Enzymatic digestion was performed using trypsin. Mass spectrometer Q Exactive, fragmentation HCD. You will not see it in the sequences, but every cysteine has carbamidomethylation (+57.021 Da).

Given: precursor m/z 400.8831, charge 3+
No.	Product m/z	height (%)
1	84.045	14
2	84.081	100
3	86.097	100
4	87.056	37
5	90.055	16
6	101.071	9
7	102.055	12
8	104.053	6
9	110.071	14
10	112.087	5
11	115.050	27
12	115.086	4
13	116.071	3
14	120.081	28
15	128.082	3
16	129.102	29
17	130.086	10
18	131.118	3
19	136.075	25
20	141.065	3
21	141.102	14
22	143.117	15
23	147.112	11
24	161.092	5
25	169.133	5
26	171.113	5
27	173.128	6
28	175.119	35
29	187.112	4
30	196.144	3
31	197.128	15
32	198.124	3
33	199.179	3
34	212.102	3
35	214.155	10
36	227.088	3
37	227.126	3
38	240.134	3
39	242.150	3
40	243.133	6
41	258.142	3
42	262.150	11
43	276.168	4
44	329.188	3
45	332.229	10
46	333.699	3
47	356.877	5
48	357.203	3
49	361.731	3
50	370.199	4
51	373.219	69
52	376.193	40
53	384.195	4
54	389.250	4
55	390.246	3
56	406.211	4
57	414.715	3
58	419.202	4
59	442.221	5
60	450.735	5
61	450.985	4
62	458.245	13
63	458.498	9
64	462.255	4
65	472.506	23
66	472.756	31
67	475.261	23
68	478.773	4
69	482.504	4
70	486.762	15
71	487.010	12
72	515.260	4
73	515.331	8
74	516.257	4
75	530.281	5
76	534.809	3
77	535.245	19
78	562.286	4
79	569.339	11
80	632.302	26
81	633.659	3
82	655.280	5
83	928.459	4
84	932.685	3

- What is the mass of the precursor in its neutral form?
  1199.627 Da, from (m/z − 1.00728) × 3.

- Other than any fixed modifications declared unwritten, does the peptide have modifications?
  Yes, list a diglycine remnant of ubiquitin on K1.

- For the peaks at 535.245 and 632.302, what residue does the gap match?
  The peaks are 97.057 apart, matching proline (P) with residue mass 97.053.

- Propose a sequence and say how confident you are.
  K(+114.04)YEPPVPTR - almost certain

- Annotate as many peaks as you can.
  m/z 175.119: y1
m/z 276.168: y2
m/z 373.219: y3
m/z 187.112: y3++
m/z 569.339: y5
m/z 333.699: y6++
m/z 406.211: b2
m/z 535.245: b3
m/z 632.302: b4
m/z 414.715: b6++
m/z 84.045: immonium E-H2O
m/z 102.055: immonium E
m/z 112.087: immonium R-NH3
m/z 136.075: immonium Y

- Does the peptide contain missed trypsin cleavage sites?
  Missed cleavages: none.

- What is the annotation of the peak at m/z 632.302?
  Peak at m/z 632.302, assigned b4: the first 4 residues (KYEP), charge 1+.